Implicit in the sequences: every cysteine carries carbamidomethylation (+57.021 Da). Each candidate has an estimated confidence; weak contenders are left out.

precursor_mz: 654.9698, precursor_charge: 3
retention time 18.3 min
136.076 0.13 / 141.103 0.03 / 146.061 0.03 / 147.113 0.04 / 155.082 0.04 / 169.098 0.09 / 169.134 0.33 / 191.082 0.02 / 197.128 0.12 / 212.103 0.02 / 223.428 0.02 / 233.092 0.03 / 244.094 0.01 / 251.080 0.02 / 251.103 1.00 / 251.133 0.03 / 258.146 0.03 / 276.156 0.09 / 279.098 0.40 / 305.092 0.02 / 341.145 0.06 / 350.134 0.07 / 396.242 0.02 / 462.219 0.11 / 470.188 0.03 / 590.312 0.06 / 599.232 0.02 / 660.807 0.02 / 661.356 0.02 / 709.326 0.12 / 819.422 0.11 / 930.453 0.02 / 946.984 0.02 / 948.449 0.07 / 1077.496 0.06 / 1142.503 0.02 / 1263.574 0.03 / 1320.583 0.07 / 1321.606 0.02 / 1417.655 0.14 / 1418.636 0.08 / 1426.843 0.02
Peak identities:
147.113  y1
276.156  y2
462.219  y4
590.312  y5
661.356  y6
819.422  y8
948.449  y9
1077.496  y10
1263.574  y12
1320.583  y13
660.807  y13²⁺
1417.655  y14
709.326  y14²⁺
279.098  b2
350.134  b3
258.146  y2-H2O
930.453  y9-H2O
251.103  a2
141.103  internal AP-CO
155.082  internal PG
169.098  internal AP
169.134  internal PV-CO
197.128  internal PV
212.103  internal PGG
244.094  internal GGE
341.145  internal PGGE
470.188  internal PGGEE
599.232  internal PGGEEE
136.076  Y immonium
Candidates: {"DYAPVPGGEEEGTAKGEEK": 0.99}
Elemental formula: C83H127N21O34
Precursor mass error: +1.1 ppm
Explained intensity: 90%
Species: Sordaria macrospora
Residues the ladder does not order: D1-Y2, P4-V5, G8-E9, G12-T13, G16-E17

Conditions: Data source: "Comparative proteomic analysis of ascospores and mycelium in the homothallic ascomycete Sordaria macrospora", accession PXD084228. Origin (species): Sordaria macrospora. Sample details: genotype: wild type; medium: SWG medium. Digestion was done with trypsin. Acquisition: HCD on Q Exactive HF.